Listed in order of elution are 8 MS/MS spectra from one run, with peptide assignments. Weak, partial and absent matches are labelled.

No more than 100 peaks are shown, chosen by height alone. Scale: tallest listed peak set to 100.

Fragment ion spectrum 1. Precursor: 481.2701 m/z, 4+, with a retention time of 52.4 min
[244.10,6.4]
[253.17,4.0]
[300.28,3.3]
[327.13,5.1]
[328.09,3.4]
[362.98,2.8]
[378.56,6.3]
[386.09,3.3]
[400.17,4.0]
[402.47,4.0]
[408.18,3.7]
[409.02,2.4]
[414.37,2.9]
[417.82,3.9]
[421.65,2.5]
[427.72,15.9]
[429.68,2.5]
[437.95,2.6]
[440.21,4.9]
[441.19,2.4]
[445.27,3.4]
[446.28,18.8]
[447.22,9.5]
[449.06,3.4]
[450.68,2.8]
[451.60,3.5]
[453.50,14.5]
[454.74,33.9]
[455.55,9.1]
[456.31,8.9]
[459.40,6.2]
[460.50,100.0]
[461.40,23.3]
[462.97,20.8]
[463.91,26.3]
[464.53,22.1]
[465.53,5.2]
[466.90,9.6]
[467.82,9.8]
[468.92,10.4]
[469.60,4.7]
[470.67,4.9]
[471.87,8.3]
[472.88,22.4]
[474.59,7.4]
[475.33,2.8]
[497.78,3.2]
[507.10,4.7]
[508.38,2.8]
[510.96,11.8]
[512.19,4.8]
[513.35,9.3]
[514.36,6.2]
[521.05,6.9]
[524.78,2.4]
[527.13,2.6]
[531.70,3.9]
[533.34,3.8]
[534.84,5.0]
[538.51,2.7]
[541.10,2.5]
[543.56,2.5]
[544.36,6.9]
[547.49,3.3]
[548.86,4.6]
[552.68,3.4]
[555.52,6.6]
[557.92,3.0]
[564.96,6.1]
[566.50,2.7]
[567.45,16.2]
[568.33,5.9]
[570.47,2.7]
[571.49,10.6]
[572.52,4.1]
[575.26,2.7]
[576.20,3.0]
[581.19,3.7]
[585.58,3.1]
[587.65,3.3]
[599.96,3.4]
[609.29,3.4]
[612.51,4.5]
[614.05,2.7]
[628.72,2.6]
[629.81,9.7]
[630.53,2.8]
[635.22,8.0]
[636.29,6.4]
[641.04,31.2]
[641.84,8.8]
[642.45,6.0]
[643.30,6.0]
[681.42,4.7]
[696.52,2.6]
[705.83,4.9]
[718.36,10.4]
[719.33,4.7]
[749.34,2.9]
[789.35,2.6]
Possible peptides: none found

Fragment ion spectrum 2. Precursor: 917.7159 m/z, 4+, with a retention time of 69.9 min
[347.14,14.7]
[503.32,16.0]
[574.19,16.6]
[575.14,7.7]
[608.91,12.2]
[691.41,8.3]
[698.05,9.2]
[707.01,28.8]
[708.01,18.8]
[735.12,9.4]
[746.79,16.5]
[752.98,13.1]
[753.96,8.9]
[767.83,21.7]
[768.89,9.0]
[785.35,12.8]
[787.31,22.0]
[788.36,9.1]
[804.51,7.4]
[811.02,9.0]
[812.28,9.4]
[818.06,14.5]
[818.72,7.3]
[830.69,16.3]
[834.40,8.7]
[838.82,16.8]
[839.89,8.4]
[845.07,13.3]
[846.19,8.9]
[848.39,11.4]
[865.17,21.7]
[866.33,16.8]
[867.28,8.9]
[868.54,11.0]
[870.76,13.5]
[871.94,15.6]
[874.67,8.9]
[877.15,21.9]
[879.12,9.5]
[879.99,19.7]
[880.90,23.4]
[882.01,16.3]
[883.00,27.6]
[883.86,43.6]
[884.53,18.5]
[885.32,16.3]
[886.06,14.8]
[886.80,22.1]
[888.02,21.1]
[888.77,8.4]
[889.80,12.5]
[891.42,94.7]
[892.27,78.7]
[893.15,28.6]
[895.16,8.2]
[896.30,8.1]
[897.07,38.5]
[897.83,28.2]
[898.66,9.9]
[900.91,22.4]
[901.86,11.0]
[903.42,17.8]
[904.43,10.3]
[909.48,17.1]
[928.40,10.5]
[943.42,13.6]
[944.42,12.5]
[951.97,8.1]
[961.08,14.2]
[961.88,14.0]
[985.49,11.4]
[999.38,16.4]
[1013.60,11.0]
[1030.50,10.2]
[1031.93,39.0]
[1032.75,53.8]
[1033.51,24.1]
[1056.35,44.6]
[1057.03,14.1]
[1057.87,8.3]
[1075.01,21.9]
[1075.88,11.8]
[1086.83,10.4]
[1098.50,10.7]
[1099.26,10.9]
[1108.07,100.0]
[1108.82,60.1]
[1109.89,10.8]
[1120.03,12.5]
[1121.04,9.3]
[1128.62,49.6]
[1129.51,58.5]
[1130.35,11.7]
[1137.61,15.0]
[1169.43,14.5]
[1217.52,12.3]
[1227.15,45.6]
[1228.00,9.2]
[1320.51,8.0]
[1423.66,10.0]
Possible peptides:
* [+57.0215]-LGVHALSC[+57.0215]HGWVLGEHGDSSVPVWSGVNVAGVSLK (about even)
* LGVHALSC[+57.0215]HGWVLGEH[+57.0215]GDSSVPVWSGVNVAGVSLK (less likely)
* LGVH[+57.0215]ALSC[+57.0215]HGWVLGEHGDSSVPVWSGVNVAGVSLK (less likely)
The peaks do not settle the modification site.
Ion assignments for the first candidate: 1108.07 b32+++, 1032.75 b9, 1128.62 b21++, 886.80 y9, 503.32 y5

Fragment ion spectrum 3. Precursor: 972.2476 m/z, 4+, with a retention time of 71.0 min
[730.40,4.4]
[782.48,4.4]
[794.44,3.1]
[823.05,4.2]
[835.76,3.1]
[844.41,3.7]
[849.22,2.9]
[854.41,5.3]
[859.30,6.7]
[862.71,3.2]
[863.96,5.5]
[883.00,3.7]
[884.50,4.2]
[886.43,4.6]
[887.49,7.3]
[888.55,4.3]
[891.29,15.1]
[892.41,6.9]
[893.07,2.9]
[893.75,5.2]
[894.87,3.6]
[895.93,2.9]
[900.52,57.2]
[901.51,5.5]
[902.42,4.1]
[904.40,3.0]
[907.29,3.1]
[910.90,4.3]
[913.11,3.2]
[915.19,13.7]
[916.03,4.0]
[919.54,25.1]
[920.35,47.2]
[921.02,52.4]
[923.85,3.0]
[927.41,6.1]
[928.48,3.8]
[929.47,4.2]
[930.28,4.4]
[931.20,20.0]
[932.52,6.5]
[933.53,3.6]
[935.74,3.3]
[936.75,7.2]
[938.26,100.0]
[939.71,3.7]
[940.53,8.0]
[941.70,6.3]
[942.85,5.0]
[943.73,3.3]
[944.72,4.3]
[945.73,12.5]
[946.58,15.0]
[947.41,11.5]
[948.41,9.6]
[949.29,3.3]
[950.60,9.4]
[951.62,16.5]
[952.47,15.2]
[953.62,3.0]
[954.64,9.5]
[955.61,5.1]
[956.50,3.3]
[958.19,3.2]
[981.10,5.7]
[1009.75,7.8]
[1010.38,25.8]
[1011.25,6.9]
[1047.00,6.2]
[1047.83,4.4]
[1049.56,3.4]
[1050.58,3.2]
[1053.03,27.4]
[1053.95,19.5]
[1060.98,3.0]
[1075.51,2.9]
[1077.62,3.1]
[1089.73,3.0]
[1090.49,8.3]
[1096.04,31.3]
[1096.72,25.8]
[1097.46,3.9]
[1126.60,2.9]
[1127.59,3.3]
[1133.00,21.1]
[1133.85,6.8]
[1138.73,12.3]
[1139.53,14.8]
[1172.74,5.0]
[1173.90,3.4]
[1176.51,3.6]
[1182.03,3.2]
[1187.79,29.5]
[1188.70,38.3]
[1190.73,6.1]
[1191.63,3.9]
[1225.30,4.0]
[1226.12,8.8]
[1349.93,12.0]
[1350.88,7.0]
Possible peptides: none found

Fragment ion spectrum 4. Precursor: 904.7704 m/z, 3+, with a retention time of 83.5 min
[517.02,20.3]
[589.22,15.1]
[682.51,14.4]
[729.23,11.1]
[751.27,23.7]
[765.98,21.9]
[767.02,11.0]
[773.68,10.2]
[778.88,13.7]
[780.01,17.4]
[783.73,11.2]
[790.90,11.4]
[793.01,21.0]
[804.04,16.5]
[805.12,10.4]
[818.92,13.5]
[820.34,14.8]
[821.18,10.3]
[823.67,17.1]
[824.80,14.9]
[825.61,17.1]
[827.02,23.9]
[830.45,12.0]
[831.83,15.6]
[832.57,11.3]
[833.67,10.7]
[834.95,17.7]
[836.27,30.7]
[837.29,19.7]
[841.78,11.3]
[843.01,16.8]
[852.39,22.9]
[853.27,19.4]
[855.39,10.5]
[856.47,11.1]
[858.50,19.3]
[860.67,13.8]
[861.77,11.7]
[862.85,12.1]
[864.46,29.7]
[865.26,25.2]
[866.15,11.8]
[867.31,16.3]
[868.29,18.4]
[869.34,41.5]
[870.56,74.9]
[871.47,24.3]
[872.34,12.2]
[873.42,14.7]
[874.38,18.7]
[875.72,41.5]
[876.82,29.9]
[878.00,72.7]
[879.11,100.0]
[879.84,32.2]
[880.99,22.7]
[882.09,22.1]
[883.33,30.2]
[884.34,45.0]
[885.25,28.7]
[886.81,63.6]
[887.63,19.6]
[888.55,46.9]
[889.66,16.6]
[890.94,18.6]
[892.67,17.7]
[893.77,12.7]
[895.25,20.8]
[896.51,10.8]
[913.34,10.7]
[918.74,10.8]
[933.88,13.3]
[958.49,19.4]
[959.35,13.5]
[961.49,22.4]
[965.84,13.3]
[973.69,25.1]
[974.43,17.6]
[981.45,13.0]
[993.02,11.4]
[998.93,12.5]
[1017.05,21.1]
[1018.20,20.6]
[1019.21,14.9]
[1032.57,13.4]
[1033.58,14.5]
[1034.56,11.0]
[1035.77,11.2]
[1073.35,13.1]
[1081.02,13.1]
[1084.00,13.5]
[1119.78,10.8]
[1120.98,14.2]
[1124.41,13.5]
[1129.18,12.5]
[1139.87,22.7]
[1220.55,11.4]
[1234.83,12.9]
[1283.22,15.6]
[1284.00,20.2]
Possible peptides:
* NEC[+57.0215]LEAGALFQDPSFPALPSSLGYK with an M+1 precursor (less likely)
* N[+0.9840]EC[+57.0215]LEAGALFQDPSFPALPSSLGYK (less likely)
* NEC[+57.0215]LEAGALFQ[+0.9840]DPSFPALPSSLGYK (less likely)
Ion assignments for the first candidate: 879.84 b16-H2O++, 864.46 y8, 751.27 y7, 958.49 b9, 804.04 y15++, 1283.22 b24++, 1033.58 y20++, 682.51 y13++, 959.35 b9 isotope, 1032.57 y10, 1234.83 y23++

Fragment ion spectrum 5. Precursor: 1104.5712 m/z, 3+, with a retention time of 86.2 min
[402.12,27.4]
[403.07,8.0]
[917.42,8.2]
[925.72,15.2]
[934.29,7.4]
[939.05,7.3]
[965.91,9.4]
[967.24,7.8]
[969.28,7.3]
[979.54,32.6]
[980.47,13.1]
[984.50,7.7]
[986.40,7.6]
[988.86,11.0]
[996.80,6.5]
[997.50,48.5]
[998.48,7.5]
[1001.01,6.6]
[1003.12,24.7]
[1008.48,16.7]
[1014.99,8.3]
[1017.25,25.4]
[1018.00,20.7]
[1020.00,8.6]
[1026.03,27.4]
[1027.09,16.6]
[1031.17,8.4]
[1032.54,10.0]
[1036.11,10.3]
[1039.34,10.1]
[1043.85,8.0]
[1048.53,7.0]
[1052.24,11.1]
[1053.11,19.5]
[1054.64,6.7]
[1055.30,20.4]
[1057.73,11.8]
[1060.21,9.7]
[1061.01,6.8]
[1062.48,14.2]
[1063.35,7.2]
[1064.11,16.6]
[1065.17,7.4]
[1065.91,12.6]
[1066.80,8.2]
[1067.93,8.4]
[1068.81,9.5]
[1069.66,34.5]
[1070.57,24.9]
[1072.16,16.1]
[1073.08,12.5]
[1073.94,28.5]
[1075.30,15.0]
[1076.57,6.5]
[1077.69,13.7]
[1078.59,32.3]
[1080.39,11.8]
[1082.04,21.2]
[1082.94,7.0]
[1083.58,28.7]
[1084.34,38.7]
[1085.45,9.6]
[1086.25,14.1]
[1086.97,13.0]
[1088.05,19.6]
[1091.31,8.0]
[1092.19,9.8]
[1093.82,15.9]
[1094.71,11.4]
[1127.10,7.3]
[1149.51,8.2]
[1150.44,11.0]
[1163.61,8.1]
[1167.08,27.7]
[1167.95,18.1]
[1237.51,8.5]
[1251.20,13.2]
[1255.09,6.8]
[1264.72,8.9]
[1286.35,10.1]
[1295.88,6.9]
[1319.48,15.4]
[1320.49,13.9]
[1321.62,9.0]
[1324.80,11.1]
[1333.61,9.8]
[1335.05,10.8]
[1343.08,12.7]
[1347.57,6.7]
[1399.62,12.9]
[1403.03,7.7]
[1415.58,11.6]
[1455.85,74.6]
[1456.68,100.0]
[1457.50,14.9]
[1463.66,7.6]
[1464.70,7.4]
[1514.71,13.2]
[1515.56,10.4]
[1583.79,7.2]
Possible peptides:
* [+57.0215]-RVYGSFLVNPEPGYNVSLLYDLENLPASK (less likely)
Ion assignments: 1456.68 b13-NH3, 1455.85 b25++, 997.50 y18++, 979.54 b8, 1167.08 y21++, 402.12 y4, 1082.04 b19++, 1319.48 b11, 925.72 b16++, 1457.50 b13-NH3 isotope, 1320.49 b11 isotope, 980.47 b8 isotope, 1399.62 b12-NH3 or b24++, 1149.51 y10, 1163.61 b20++, 403.07 y4 isotope, 986.40 y9, 969.28 b17++, 1076.57 b9-NH3

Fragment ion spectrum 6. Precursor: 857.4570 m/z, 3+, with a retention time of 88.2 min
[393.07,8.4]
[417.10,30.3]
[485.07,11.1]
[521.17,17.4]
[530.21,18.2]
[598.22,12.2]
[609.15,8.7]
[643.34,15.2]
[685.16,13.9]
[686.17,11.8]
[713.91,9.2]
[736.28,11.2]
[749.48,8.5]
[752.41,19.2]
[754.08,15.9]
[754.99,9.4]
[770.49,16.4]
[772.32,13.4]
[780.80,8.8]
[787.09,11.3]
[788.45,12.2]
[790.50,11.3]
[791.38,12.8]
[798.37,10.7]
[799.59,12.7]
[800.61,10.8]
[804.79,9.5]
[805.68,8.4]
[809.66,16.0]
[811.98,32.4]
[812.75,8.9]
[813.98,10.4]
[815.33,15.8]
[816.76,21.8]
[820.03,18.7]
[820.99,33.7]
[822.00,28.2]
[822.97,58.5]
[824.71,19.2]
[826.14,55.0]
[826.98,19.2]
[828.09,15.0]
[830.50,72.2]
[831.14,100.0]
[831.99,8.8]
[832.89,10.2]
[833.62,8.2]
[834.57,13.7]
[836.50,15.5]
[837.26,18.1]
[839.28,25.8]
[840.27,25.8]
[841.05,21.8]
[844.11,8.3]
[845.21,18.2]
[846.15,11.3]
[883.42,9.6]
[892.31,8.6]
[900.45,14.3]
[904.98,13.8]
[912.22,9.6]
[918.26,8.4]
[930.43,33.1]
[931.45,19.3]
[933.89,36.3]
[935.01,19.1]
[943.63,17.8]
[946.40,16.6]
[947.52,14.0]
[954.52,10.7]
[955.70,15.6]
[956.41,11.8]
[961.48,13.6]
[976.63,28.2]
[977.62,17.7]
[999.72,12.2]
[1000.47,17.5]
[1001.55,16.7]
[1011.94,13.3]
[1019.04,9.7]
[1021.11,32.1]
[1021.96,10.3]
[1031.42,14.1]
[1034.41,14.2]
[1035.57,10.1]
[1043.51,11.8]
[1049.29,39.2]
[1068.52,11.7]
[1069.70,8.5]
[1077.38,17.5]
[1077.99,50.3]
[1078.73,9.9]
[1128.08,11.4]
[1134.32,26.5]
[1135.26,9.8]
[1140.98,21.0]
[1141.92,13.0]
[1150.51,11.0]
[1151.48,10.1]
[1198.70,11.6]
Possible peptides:
* [+57.0215]-TIGGVISSPELAEDLTGTEILLER (less likely)
Ion assignments: 1077.99 b21++, 820.99 b16++, 930.43 y8, 811.98 b16-H2O++, 1021.11 b20++, 417.10 y3, 1134.32 b22++, 931.45 y8 isotope, 530.21 y4, 943.63 y17++, 770.49 b15++, 643.34 y5, 772.32 b8 or y6, 598.22 b6, 1043.51 y19++, 1198.70 b23++, 787.09 y14++, 713.91 b14++

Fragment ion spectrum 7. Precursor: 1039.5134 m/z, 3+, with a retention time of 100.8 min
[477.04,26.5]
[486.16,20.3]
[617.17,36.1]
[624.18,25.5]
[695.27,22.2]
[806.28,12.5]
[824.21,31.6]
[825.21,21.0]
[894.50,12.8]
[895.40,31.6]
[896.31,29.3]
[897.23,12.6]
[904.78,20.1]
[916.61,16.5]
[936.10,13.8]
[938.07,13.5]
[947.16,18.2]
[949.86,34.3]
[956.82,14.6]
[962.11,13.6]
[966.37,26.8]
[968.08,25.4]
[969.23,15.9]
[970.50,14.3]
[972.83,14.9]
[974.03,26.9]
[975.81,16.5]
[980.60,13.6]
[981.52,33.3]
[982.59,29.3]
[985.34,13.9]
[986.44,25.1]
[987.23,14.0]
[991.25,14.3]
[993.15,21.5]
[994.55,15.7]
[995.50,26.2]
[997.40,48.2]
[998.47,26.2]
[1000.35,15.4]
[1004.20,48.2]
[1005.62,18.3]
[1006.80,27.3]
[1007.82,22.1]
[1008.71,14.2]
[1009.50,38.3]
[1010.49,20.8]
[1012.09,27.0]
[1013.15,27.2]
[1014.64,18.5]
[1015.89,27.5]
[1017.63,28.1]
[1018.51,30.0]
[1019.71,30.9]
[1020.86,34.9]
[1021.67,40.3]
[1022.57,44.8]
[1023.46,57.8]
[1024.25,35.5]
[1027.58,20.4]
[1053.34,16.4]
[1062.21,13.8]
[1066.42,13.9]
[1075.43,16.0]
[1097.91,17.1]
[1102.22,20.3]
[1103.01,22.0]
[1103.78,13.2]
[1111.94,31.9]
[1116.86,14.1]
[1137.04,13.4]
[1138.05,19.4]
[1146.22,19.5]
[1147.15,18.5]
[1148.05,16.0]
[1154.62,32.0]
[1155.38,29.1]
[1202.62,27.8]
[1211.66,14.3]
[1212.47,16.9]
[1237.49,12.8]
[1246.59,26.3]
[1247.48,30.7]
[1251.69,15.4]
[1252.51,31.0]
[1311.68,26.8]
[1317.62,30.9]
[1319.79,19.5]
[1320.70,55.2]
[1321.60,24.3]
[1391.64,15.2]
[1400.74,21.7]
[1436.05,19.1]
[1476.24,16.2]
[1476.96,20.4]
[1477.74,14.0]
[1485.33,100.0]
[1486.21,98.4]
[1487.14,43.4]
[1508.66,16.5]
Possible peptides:
* C[+57.0215]LDFWSLVKDNSIIAQATSAAEAFC[+57.0215]AVK with an M+1 precursor (more likely than not)
Ion assignments: 1485.33 b27++, 1021.67 b8, 981.52 b17++, 1154.62 y11, 824.21 y7, 895.40 y8, 966.37 y9, 1246.59 b23++ or b10-H2O, 624.18 y5, 695.27 y6, 825.21 y7 isotope, 1097.91 y21++, 1053.34 y10

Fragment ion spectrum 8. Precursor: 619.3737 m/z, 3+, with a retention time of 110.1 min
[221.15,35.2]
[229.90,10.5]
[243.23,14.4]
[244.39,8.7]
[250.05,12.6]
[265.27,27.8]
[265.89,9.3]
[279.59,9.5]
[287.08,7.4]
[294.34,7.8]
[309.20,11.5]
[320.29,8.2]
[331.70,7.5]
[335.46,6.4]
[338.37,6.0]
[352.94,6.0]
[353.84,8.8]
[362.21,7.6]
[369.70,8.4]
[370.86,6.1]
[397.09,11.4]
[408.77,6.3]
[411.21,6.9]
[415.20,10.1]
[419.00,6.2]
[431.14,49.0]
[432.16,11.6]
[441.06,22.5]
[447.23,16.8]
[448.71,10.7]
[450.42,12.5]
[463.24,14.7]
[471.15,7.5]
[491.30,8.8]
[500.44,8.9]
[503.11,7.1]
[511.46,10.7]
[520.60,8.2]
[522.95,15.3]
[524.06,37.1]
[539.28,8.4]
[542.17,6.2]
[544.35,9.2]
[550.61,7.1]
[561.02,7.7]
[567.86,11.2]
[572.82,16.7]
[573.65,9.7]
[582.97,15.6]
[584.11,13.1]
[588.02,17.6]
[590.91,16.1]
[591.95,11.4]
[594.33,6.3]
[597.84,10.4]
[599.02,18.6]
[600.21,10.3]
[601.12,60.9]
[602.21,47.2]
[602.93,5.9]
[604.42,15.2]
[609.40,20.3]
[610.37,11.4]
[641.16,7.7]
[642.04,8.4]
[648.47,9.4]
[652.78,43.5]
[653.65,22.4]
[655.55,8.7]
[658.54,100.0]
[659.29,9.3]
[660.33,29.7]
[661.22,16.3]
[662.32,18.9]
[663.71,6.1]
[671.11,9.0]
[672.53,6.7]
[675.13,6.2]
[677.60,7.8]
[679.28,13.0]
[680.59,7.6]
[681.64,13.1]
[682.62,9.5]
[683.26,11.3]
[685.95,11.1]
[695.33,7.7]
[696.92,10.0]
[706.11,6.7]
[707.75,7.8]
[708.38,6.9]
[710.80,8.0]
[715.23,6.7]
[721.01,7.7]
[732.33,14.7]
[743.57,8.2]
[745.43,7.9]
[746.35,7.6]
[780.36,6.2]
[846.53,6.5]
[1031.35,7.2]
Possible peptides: unidentified

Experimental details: Proteins were digested with trypsin. Tandem mass spectra were obtained by CID. Low-resolution MS/MS; allow 0.5 m/z on fragment masses.